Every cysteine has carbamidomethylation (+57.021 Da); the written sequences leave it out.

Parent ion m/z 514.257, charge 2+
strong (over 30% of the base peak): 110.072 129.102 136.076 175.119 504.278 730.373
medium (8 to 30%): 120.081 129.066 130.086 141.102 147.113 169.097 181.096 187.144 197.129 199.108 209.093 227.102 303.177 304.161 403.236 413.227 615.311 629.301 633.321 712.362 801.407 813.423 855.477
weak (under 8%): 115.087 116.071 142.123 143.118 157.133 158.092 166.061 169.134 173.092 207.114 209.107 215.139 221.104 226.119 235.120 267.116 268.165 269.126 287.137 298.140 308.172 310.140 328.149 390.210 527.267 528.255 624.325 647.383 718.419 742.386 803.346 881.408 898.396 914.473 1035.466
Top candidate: EPAPETVER (confidence 99%)
Molecular formula: C43H70N12O17; Theoretical neutral mass: 1026.4982 Da; Explained intensity: 47%; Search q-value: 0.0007; Precursor neutral mass: 1026.499 Da
Ions assigned:
141.102	int PA-28
158.092	y1-17
169.097	int PA
175.119	y1
199.108	a2
209.093	b2-18
227.102	b2
287.137	y2-17
298.140	b3
304.161	y2
310.140	int PET-18
328.149	int PET
504.278	y4
615.311	y5-18
633.321	y5
712.362	y6-18
730.373	y6
801.407	y7

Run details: Organisms in this study: Spodoptera frugiperda and Trichoplusia ni. The sample: strain: Sf21; material: cells; extract: tryptic peptides, high pH reversed-phase prefractionated; method: MaxQuant Andromeda peak list, HCD FTMS. Digest: trypsin. Fragment m/z values are singly charged equivalents where a charge could be assigned, and as recorded otherwise.